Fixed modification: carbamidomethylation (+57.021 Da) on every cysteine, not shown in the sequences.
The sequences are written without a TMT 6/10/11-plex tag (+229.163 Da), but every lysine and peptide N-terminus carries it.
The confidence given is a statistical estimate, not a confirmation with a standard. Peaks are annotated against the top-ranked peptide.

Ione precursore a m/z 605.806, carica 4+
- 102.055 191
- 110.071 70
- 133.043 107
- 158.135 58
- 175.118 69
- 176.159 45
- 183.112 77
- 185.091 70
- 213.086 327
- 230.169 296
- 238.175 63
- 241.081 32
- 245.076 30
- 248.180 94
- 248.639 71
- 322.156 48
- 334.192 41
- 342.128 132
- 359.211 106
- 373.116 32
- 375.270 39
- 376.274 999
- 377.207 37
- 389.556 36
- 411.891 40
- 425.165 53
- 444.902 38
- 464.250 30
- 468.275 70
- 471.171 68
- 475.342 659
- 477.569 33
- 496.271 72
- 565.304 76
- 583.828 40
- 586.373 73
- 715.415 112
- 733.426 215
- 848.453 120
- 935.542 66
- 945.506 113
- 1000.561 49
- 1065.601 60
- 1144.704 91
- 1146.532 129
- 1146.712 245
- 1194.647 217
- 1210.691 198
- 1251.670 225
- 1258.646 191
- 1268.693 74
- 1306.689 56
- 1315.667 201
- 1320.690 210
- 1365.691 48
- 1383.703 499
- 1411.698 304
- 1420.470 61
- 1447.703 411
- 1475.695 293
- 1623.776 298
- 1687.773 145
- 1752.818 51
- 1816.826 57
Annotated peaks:
- 376.27: y1
- 475.34: y2
- 1447.70: a8
- 213.09: int PD
- 1411.70: b8-64
- 1623.78: b10-64
- 230.17: whole tag
- 1475.70: b8
- 1251.67: b7-64
- 1194.65: b6-64
- 733.43: y4
- 1315.67: b7
- 1258.65: b6
- 102.06: Imm-E
- 1687.77: b10
- 342.13: int PDE
- 848.45: y5
- 945.51: y6
- 715.42: y4-18
- 133.04: Imm-C(cam)
- 359.21: b1
- 565.30: b5^2
- 586.37: y3-18
- 496.27: b2
- 248.64: b2^2
- 468.28: a2
- 110.07: Imm-H
- 185.09: int PD-28
- 471.17: int PDEE
- 238.18: y2^2
- 1065.60: b5-64
- 1816.83: b11
- 1752.82: b11-64
- 1000.56: b4
- 322.16: b3^2
- 334.19: b4^3
- 377.21: b5^3
- 373.12: int CPD
- 245.08: int DE
- 464.25: y6-18^2
Shortlist:
1) EHM(+15.99)KEEGCPDEEVK	99%
Modified residues: oxidation on M3
Molecular formula: C93[13C]12H169N22[15N]3O35S2
Calculated mass: 2419.1968 Da
Explained intensity: 74%
Backbone bonds with an ion: 13 of 13
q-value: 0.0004
Organism: Nematostella vectensis
Order not fixed by the main ion series: none

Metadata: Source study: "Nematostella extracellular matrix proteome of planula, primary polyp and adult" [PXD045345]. This sample is of Nematostella vectensis origin. Experimental condition: material: decellularized mesoglea (extracellular matrix). Proteolysis: trypsin. The measurements were made on Q Exactive.